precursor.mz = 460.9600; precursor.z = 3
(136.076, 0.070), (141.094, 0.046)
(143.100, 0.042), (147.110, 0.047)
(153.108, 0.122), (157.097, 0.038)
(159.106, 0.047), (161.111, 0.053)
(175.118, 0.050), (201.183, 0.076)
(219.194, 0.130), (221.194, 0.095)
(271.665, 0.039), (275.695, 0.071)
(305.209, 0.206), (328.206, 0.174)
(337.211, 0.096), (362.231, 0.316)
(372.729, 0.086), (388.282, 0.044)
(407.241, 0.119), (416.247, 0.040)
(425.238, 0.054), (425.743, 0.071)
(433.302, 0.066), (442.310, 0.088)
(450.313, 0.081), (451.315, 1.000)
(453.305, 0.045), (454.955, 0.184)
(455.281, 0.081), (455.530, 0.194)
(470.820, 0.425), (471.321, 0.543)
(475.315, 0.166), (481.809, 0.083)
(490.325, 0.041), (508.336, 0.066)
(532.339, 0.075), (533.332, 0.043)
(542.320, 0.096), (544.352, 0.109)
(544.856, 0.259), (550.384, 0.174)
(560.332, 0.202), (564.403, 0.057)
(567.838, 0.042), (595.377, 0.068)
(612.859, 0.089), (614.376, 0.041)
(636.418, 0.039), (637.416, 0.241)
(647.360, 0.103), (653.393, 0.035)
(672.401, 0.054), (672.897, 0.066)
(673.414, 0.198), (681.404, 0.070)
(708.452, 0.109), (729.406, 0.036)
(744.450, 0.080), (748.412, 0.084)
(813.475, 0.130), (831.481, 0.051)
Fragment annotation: 275.695 y2++, 305.209 whole tag, 362.231 b1+, 433.302 y1-H2O+, 451.315 y1+, 454.955 precursor-H2O+++, 455.281 precursor-NH3+++, 532.339 a3+, 542.320 b3-H2O+, 550.384 y2+, 560.332 b3+, 637.416 y3+, 673.414 b4+, 708.452 y4+, 744.450 b5+, 813.475 b6-H2O+, 831.481 b6+
Assignment: [+304.2054]-GPTLASVK[+304.2054]
Confidence in the match: secure
Formula: C48[13C]14H109N15[15N]2O17
Share of listed intensity explained: 42%
From protein: Uncharacterized protein (PTTT1_LOCUS4942, A0A8J9T5N7)
Precursor neutral mass: 1379.858 Da
Order not fixed by the main ion series: P2-T3

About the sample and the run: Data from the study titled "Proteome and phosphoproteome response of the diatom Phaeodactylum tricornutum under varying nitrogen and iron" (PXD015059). The sample was sourced from Phaeodactylum tricornutum. Sample details: material: cells. The peptides come from proteins digested with trypsin. Spectrometer: LTQ Orbitrap Velos.